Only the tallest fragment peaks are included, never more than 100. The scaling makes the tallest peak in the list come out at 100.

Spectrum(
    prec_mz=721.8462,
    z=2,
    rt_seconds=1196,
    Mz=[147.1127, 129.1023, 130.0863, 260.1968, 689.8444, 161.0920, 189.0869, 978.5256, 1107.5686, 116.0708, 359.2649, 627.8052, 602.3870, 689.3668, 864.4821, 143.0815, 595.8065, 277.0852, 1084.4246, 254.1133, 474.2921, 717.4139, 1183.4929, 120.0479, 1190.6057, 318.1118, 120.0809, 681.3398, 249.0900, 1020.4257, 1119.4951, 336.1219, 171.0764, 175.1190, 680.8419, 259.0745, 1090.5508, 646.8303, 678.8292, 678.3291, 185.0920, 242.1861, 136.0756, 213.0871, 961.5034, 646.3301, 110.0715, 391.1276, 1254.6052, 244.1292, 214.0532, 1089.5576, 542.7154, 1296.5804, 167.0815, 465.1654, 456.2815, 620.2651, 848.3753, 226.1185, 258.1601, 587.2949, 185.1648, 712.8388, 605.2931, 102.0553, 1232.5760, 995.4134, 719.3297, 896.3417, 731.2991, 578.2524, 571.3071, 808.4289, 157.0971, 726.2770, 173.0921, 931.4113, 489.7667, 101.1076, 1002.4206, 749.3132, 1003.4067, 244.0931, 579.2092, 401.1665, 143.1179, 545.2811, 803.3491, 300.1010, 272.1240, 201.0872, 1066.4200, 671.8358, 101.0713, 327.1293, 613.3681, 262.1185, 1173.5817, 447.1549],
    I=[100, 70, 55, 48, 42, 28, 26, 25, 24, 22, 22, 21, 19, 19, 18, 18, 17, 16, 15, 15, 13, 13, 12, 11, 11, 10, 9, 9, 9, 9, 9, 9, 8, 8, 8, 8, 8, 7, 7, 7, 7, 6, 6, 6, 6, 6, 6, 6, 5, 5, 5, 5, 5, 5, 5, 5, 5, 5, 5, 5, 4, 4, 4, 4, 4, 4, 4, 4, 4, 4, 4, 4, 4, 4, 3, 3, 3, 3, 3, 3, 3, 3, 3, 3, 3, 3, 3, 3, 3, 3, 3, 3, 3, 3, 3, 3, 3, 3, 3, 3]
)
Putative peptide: STM(ox)ENFDKDVLK (99%)
Modifications: oxidation on M3
Error: +1.4 ppm
Share of listed intensity explained: 76%
Backbone bonds with an ion: 11 of 11
From protein: Thioredoxin reductase (Cthe_1946, A3DGT5)
Position in protein: 8-19
Protein's organism: Acetivibrio thermocellus
Annotated peaks: 147.11 y1, 260.20 y2, 359.26 y3, 474.29 y4, 602.39 y5, 717.41 y6, 864.48 y7, 978.53 y8, 489.77 y8 2+, 1107.57 y9, 1254.61 y10, 627.81 y10 2+, 678.33 y11 2+, 189.09 b2, 336.12 b3, 465.17 b4, 579.21 b5, 726.28 b6, 1084.42 b9, 542.72 b9 2+, 1183.49 b10, 1296.58 b11, 129.10 y1-H2O, 130.09 y1-NH3, 242.19 y2-H2O, 456.28 y4-H2O, 961.50 y8-NH3, 1089.56 y9-H2O, 1090.55 y9-NH3, 545.28 y9-H2O 2+, 1190.61 y10-CH4SO, 595.81 y10-CH4SO 2+, 646.33 y11-CH4SO 2+, 171.08 b2-H2O, 272.12 b3-CH4SO, 318.11 b3-H2O, 401.17 b4-CH4SO, 447.15 b4-H2O, 1020.43 b9-CH4SO, 1066.42 b9-H2O, 1119.50 b10-CH4SO, 1232.58 b11-CH4SO, 161.09 a2, 689.84 p-CH4SO 2+, 712.84 p-H2O 2+, 244.09 EN internal, 244.13 DK internal, 249.09 TM(ox) internal, 259.07 M(ox)E-H2O internal, 262.12 NF internal, 277.09 M(ox)E internal, 391.13 M(ox)EN internal, 101.11 immonium K, 102.06 immonium E, 120.08 immonium F, 646.83 y11-CH4SO 2+ isotope, 678.83 y11 2+ isotope

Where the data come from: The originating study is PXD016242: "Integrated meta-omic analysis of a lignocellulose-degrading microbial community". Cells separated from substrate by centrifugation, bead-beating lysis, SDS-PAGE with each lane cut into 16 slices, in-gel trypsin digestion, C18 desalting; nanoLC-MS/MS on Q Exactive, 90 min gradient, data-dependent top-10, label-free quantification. The protein sample was treated with trypsin for digestion. Mass spectrometer Q Exactive, fragmentation HCD.